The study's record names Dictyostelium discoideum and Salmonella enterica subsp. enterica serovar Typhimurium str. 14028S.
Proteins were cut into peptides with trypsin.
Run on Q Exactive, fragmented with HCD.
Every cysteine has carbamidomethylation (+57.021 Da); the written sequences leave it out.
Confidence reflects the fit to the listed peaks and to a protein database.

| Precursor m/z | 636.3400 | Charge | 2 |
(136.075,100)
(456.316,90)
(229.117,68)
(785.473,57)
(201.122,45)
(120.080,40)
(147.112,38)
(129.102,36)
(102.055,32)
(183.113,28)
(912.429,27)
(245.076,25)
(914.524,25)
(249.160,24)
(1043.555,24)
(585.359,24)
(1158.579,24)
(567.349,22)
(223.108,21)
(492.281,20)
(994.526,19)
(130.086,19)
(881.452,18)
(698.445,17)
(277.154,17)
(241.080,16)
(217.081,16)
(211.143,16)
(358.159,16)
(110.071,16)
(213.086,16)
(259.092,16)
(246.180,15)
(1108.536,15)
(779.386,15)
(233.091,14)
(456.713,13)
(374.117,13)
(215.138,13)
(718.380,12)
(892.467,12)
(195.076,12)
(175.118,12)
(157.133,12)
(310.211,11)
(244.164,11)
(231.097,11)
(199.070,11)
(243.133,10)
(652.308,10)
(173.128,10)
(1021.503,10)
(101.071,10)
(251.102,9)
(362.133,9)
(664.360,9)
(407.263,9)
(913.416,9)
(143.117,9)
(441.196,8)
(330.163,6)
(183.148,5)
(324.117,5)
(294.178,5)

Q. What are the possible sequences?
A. LDEESIEPLVK [99%]

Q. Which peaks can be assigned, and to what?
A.
y4: 456.32
b2: 229.12
y7: 785.47
a2: 201.12
y1: 147.11
y1-H2O: 129.10
immonium E: 102.06
y8: 914.52
y9: 1043.56
y5: 585.36
y10: 1158.58
y5-H2O: 567.35
y1-NH3: 130.09
y6: 698.45
b3: 358.16
y2: 246.18
internal DEE: 374.12
internal PLV: 310.21
b8: 913.42
a3: 330.16

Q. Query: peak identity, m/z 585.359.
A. The peak at m/z 585.359 is assigned to y5, which represents the last 5 residues (EPLVK), charge 1+.

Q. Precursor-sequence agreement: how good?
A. The expected m/z is 636.3401, making the error -0.2 ppm.

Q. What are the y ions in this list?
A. y1, y2, y4, y5, y6, y7, y8, y9 and y10.